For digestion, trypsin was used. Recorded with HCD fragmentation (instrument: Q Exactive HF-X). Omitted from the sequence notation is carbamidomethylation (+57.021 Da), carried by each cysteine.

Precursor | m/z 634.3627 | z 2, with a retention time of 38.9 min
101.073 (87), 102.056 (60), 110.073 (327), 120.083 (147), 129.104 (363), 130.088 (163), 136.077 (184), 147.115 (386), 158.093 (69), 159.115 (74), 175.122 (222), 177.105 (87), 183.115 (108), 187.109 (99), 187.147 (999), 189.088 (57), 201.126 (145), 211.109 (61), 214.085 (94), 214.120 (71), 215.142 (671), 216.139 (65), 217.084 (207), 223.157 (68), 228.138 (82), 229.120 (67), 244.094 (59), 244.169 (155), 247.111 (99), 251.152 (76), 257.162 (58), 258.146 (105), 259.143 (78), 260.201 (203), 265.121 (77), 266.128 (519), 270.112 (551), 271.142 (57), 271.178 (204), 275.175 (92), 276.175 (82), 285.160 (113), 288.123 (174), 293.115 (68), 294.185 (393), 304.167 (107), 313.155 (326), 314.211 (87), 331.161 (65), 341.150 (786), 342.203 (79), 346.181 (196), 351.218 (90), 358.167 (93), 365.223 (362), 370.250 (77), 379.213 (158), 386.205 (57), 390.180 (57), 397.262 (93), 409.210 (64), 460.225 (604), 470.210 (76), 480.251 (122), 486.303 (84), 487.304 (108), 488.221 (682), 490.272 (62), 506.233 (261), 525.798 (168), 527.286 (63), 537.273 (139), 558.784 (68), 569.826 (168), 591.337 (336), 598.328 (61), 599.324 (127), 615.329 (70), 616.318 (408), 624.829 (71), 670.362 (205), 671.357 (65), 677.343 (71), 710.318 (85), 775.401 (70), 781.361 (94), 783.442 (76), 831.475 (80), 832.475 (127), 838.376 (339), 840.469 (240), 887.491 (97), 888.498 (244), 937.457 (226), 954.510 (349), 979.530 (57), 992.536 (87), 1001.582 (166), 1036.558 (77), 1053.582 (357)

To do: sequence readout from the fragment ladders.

Neutral mass 1266.711 Da (precursor m/z 634.3627, 2+).

Reading from the C-terminal end, the y series starts at water plus a proton (19.018):
y1 147.115: +128.097 = K
y2 260.201: +113.086 = L/I
y3 397.262: +137.061 = H
y5 599.324: +202.062 = a gap that fits A + M, or D + S (order open)
y6 670.362: +71.038 = A
y7 783.442: +113.080 = L/I
y8 840.469: +57.027 = G
y9 954.510: +114.041 = N
y10 1053.582: +99.072 = V
Delta mass, final y ion to intact peptide (MH+): 214.14 = a gap that fits L/I + T (order open)

b ions in order from the N-terminus, measured from a proton (1.007):
b2 215.142: +214.135 = a gap that fits L/I + T (order open)
b3 314.211: +99.069 = V

These singly charged ions give only part of the sequence: [214.135]VNGLA[202.062]HLK. Each L may be isoleucine.

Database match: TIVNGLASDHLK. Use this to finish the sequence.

TI weighs 214.132, for the gap of 214.135.
SD weighs 202.059, for the gap of 202.062.
Its calculated mass is 1266.693 Da, and the precursor gives 1266.711.

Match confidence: 0.99
Annotated peaks:
m/z 110.073: imm. H
m/z 129.104: y1-H2O+
m/z 130.088: y1-NH3+
m/z 147.115: y1+
m/z 187.147: a2+
m/z 215.142: b2+
m/z 260.201: y2+
m/z 271.142: VNG internal
m/z 285.160: NGL internal
m/z 314.211: b3+
m/z 397.262: y3+
m/z 599.324: y5+
m/z 670.362: y6+
m/z 783.442: y7+
m/z 840.469: y8+
m/z 954.510: y9+
m/z 1036.558: y10-NH3+
m/z 1053.582: y10+